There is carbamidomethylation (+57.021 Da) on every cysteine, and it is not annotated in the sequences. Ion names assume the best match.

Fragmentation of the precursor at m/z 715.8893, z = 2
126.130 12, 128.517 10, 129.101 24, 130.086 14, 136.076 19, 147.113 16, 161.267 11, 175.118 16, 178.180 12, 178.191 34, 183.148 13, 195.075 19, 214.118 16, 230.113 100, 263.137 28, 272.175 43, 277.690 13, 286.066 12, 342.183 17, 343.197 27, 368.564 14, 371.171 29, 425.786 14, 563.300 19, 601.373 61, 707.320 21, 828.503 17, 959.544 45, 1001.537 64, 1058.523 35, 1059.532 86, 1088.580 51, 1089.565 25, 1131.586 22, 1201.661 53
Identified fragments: b2 at 230.113, y5 at 601.373, y10 at 1201.661, y9 at 1088.580, y8 at 959.544, b3 at 343.197, y1-18 at 129.101, internal PLM at 342.183, y7 at 828.503, y1 at 147.113, y1-17 at 130.086
ID: TQLEMNLPLMIK [99%]
Modified residues: none | Chemical formula: C63H111N15O18S2 | Precursor error: -2.3 ppm | Share of listed intensity explained: 42% | Backbone bonds with an ion: 6 of 11 | Source protein: Nesprin-2 (SYNE2, Q8WXH0) | Species: Homo sapiens | Stretches of unproven order: T1-Q2, N6-L7, P8-I11

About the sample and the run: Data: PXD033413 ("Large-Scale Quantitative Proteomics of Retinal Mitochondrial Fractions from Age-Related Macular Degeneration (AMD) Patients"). The sample was prepared from Homo sapiens. Conditions of this sample: material: retinal pigment epithelium, organelle-enriched fraction; clinical group: no AMD (Minnesota Grading System stage 1). The protease here was trypsin. Which instrument? Orbitrap Fusion Lumos.